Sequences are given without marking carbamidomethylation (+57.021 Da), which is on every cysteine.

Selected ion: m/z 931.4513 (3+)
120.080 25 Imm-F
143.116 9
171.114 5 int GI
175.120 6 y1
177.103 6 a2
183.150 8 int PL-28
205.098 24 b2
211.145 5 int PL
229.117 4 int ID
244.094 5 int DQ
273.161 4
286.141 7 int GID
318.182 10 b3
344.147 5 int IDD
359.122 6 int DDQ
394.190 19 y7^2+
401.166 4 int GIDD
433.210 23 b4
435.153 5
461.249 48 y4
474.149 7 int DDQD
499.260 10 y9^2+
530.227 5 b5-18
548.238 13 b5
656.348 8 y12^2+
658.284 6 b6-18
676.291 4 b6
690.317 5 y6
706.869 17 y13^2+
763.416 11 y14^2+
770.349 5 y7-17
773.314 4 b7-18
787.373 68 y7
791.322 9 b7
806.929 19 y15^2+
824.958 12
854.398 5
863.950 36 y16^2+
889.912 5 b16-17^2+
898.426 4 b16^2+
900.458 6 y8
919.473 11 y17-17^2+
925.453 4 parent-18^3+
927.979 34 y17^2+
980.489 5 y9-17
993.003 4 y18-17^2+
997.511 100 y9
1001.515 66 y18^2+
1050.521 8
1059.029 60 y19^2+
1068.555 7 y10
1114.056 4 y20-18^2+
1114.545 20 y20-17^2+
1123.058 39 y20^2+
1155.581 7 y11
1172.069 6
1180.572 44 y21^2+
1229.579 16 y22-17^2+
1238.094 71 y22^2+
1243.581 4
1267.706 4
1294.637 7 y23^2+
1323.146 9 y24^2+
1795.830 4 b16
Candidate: FGIDDQDFQNSLTRSAPLPNDSQAR 99%
Modified residues: none; Elemental formula: C118H182N36O43; Share of listed intensity explained: 94%; Source protein: Phosphatidylinositol 5-phosphate 4-kinase type-2 alpha (PIP4K2A, P48426); Species: Homo sapiens

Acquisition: Species of origin: Homo sapiens. The peptides come from proteins digested with trypsin. Ion dissociation was performed by HCD.